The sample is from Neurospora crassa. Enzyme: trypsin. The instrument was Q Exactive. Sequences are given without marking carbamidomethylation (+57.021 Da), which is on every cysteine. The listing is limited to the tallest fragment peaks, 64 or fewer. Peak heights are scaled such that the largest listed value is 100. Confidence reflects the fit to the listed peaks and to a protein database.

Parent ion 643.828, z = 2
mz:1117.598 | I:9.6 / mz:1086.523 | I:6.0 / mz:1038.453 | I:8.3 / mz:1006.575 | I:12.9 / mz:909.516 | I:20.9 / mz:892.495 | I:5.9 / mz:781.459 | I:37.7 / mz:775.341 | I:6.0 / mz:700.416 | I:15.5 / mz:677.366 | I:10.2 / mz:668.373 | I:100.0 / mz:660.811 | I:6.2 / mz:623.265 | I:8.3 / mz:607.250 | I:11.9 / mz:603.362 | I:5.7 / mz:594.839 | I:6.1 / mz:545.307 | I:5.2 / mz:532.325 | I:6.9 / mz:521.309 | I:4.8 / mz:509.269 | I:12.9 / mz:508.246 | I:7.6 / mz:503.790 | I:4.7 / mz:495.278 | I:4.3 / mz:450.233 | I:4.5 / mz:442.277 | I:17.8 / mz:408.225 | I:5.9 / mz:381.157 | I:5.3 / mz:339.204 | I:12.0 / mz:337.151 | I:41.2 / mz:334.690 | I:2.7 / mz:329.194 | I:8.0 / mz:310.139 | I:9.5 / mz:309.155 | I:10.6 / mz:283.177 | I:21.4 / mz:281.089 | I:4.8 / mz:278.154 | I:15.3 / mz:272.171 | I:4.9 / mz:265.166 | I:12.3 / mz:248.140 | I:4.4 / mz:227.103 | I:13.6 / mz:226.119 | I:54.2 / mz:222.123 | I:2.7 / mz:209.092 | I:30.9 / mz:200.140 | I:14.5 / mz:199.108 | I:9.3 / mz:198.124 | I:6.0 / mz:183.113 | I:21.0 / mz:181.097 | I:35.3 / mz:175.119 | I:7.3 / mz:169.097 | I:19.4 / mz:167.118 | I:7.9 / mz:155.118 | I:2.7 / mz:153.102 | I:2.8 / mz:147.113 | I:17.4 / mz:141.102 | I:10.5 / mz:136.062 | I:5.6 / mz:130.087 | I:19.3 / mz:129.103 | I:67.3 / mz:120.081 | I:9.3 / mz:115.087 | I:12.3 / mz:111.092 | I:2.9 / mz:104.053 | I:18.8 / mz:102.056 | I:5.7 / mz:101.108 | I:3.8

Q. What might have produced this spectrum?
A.
1. VT[Phospho]PQLPELGPR	0.99

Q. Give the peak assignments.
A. 668.373 y6 | 781.459 y7 | 183.113 b2-H3PO4 | 909.516 y8 | 442.277 y4 | 1006.575 y9 | 339.204 int PQL | 329.194 y3 | 175.119 y1 | 594.839 parent-H3PO4^2 | 892.495 y8-NH3 | 408.225 b4-H3PO4 | 102.056 E immonium | 545.307 y10-H3PO4^2 | 272.171 y2 | 281.089 b2 | 521.309 b5-H3PO4 | 503.790 y9^2 | 495.278 y9-NH3^2 | 334.690 y6^2

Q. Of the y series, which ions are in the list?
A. y1, y2, y3, y4, y6, y7, y8 and y9.

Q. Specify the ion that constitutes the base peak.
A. The signal at m/z 668.373 corresponds to y6, namely the last 6 residues (PELGPR), charge 1+.